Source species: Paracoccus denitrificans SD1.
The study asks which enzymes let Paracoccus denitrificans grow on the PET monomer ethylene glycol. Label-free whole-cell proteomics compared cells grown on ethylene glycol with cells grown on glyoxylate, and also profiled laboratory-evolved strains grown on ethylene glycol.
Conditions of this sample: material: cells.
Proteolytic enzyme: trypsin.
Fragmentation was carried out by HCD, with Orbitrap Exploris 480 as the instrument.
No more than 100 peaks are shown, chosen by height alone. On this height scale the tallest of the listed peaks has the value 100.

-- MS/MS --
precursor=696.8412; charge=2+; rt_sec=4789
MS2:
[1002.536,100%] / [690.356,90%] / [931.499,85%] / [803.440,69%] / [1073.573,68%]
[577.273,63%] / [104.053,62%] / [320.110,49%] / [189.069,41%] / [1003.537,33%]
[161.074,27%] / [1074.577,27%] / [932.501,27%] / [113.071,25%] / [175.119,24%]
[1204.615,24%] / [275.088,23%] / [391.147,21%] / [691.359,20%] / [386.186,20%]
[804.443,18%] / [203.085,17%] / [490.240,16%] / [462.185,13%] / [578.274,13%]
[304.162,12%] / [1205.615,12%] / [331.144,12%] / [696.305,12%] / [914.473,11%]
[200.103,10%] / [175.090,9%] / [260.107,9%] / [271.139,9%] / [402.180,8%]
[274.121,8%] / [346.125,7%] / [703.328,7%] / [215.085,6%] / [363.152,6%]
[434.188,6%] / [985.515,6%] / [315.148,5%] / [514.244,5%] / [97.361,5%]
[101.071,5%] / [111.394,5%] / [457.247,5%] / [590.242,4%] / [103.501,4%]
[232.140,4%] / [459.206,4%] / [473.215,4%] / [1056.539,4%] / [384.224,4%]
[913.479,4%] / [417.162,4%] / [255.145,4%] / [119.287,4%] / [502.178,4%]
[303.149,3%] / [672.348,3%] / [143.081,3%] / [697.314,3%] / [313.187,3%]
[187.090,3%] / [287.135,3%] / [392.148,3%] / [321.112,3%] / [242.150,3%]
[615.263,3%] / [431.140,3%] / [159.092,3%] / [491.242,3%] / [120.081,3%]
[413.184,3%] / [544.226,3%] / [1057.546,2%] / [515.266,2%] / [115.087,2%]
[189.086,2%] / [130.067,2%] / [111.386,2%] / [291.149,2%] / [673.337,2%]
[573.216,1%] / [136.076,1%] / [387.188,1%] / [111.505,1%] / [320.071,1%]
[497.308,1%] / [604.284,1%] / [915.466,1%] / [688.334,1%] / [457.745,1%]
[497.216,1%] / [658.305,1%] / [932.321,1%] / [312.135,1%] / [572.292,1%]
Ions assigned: y1 (175.119), y2 (304.162), y3 (490.240), y4 (577.273), y5 (690.356), y6 (803.440), y7 (931.499), y8 (1002.536), y9 (1073.573), y10 (1204.615), b2 (189.069), b3 (320.110), b4 (391.147), b5 (462.185), b6 (590.242), b7 (703.328), y2-NH3 (287.135), y3-NH3 (473.215), y5-H2O (672.348), y5-NH3 (673.337), y7-NH3 (914.473), y7-H2O++ (457.247), y8-NH3 (985.515), y9-NH3 (1056.539), b6-NH3 (573.216), a2 (161.074), a4 (363.152), a5 (434.188), parent-NH3++ (688.334), AA-CO internal (115.087), AA internal (143.081), MA-CO internal (175.090), AQ internal (200.103), MA internal (203.085), QI internal (242.150), AAQ internal (271.139), MAA internal (274.121), AQI internal (313.187), AAQI internal (384.224), MAAQ internal (402.180), Q immonium (101.071), M immonium (104.053), W immonium (159.092), b3 isotope (321.112), b4 isotope (392.148), y7-H2O++ isotope (457.745), y3 isotope (491.242), y4 isotope (578.274), y5 isotope (691.359), y6 isotope (804.443), y7 isotope (932.501), y8 isotope (1003.537), y9-NH3 isotope (1057.546), y9 isotope (1074.577), y10 isotope (1205.615)
Candidate: GMMAAQILSWER (0.99)
Theoretical neutral mass: 1391.6690 Da; Mass error: -0.8 ppm; Backbone bonds with an ion: 10 of 11; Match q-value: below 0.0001; Source protein: Cold-shock DNA-binding protein family (Pden_0859, A1B0C7); Residues: 160-171; Organism: Paracoccus denitrificans; Order taken from the database: G1-M2